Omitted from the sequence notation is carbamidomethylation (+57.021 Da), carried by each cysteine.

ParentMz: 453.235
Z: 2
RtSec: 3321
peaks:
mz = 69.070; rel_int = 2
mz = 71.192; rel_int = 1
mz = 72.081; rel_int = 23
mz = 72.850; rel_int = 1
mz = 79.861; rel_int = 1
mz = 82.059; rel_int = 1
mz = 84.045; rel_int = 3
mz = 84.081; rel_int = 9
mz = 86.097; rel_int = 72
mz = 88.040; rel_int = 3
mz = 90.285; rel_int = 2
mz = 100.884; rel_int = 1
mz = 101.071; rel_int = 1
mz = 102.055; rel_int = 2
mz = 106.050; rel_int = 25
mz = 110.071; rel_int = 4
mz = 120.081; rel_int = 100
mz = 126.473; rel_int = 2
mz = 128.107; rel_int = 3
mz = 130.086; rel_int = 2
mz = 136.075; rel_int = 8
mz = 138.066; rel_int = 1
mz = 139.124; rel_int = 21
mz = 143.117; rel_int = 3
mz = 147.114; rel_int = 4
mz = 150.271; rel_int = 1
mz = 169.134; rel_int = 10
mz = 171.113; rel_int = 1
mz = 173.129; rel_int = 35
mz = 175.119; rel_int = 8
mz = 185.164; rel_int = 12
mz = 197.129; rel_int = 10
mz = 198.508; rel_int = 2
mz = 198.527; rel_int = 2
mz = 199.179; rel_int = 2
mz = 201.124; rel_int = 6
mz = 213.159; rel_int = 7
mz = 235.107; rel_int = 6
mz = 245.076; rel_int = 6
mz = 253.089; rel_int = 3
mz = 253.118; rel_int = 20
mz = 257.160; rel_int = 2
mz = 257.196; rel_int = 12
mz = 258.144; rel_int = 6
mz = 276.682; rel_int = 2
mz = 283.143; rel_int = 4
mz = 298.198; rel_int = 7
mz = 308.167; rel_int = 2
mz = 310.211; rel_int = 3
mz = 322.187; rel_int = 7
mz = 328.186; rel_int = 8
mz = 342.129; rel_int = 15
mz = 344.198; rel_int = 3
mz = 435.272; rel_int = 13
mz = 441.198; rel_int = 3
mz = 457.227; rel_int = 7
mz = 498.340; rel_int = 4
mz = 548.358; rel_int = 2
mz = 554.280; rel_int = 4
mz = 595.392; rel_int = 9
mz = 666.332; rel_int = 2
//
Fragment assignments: 72.08 (imm V) | 84.05 (imm E-18) | 86.10 (imm L/I) | 88.04 (y1-18) | 102.06 (imm E) | 106.05 (y1) | 120.08 (imm F) | 169.13 (internal PV-28) | 185.16 (a2) | 197.13 (internal PV) | 213.16 (b2) | 235.11 (y2-18) | 245.08 (internal DE) | 253.12 (y2) | 328.19 (b3) | 342.13 (internal DEP) | 344.20 (internal PVF) | 441.20 (internal VDEP) | 457.23 (b4) | 554.28 (b5)
Peptide: LVDEPVFS (98%)
Calculated monoisotopic mass: 904.4542 Da | Intensity explained: 62% | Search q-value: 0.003 | Protein: Peptidase A1 domain-containing protein (SMACR_03712, A0A8S8ZYK3) | Position in protein: 216-223 | Protein's organism: Sordaria macrospora | Observed mass: 904.455 Da | Specificity: one end was not made by the enzyme | Residues whose order the peaks leave open: L1-V2

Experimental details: Material from Sordaria macrospora was analysed. Conditions of this sample: strain: R19027 (wild type); genotype: wild type; genome: PRJNA391581; material: mycelium; time: 7 days; medium: BMM liquid medium; method: trypsin digestion, pH 8. Enzymatic digestion was performed using trypsin.